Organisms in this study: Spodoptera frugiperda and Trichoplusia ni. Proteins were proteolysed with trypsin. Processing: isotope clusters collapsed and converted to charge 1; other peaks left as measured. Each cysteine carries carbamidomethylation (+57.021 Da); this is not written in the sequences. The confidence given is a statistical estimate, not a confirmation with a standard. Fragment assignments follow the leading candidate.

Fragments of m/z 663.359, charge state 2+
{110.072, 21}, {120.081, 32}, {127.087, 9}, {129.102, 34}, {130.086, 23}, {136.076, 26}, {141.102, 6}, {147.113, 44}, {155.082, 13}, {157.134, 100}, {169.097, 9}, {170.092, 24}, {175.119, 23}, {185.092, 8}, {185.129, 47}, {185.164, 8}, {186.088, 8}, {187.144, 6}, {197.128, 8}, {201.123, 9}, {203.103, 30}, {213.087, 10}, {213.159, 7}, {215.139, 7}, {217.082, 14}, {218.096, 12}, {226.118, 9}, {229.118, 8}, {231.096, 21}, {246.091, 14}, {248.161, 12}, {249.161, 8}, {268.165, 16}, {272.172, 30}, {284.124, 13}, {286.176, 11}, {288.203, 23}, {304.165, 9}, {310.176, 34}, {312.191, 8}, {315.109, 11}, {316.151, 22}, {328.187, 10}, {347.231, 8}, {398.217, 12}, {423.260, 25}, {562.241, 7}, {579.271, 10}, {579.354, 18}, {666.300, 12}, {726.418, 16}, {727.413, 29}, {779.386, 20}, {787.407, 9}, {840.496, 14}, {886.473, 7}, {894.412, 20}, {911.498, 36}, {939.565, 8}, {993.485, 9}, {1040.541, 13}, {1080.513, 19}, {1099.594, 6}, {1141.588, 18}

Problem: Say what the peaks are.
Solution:
- 120.081: imm F
- 129.102: y1-H2O
- 130.086: y1-NH3
- 136.076: imm Y
- 147.113: y1
- 157.134: a2
- 185.129: b2
- 185.164: internal VL-CO
- 186.088: internal GQ
- 187.144: internal LT-CO
- 197.128: internal LT-H2O
- 203.103: internal TE-CO
- 213.087: internal TE-H2O
- 213.159: internal VL
- 215.139: internal LT
- 231.096: internal TE
- 268.165: b3-H2O
- 286.176: b3
- 304.165: internal FGV
- 310.176: y2
- 423.260: y3
- 579.354: y5
- 726.418: y6
- 911.498: y8
- 1040.541: y9
- 1141.588: y10

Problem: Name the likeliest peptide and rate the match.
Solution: ALTEGQFGVLYK
Certainty: 99%